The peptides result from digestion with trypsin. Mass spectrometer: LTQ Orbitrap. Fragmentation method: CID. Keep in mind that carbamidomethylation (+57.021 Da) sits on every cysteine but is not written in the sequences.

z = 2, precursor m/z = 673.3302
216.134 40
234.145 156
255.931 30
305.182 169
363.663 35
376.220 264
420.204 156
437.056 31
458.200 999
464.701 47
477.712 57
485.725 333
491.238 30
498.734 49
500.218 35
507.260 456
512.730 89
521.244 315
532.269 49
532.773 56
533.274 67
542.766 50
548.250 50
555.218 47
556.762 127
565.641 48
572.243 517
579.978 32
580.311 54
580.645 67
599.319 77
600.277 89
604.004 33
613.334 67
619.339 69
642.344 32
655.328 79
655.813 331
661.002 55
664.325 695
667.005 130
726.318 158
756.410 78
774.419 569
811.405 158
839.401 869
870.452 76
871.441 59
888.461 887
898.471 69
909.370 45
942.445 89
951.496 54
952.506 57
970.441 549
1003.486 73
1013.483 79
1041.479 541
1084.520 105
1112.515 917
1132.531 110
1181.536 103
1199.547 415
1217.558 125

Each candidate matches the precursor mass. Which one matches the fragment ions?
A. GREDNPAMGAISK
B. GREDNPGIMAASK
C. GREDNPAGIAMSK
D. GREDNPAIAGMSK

B
Matched ions (b and y): 13 for A, 22 for B, 12 for C and 12 for D.

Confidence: 0.99
Peak identities: {"y2-H2O": 216.134, "y2": 234.145, "y3": 305.182, "b7²⁺": 363.663, "y4": 376.220, "b8²⁺": 420.204, "b4": 458.200, "b9²⁺": 485.725, "y5": 507.260, "b10-NH3²⁺": 512.730, "b10²⁺": 521.244, "b11-NH3²⁺": 548.250, "b5-NH3": 555.218, "b11²⁺": 556.762, "b5": 572.243, "b12²⁺": 600.277, "p-H2O²⁺": 664.325, "b7": 726.318, "y8-H2O": 756.410, "y8": 774.419, "a8": 811.405, "b8": 839.401, "y9-H2O": 870.452, "y9-NH3": 871.441, "y9": 888.461, "a9": 942.445, "b9": 970.441, "y10": 1003.486, "a10": 1013.483, "b10": 1041.479, "a11": 1084.520, "b11": 1112.515, "y11": 1132.531, "b12-H2O": 1181.536, "b12": 1199.547}